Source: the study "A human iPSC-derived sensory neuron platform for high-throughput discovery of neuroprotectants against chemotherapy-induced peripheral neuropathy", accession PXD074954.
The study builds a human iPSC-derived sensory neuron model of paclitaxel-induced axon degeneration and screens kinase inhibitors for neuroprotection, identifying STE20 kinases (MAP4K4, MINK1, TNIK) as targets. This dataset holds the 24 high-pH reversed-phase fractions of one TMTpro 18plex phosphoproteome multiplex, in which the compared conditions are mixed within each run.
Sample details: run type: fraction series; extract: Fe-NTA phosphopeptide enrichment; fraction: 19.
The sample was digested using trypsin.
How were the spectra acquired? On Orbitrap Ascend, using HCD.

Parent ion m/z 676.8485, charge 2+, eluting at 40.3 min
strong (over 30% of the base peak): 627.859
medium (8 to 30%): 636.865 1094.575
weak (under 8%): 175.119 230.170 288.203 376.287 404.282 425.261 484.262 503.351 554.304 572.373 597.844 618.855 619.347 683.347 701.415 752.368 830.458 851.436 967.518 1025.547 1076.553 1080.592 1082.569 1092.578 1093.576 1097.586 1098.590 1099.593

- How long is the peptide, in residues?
  A total of 8 residues.

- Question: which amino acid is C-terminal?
  Arginine (R).

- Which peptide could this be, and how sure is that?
  #1 [+304.2071]-VVS[+79.9663]EEHLR, 0.99

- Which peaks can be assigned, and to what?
  m/z 175.119: y1
m/z 288.203: y2
m/z 376.287: a1
m/z 404.282: b1
m/z 425.261: y3
m/z 484.262: b6-H3PO4^2
m/z 503.351: b2
m/z 554.304: y4
m/z 572.373: b3-H3PO4
m/z 627.859: p-H3PO4^2
m/z 683.347: y5
m/z 701.415: b4-H3PO4
m/z 752.368: y6-H3PO4
m/z 830.458: b5-H3PO4
m/z 851.436: y7-H3PO4
m/z 967.518: b6-H3PO4
m/z 1080.592: b7-H3PO4

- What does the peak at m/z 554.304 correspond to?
  Peak m/z 554.304 -> y4: the last 4 residues (EHLR), charge 1+.

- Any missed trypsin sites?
  No site was missed.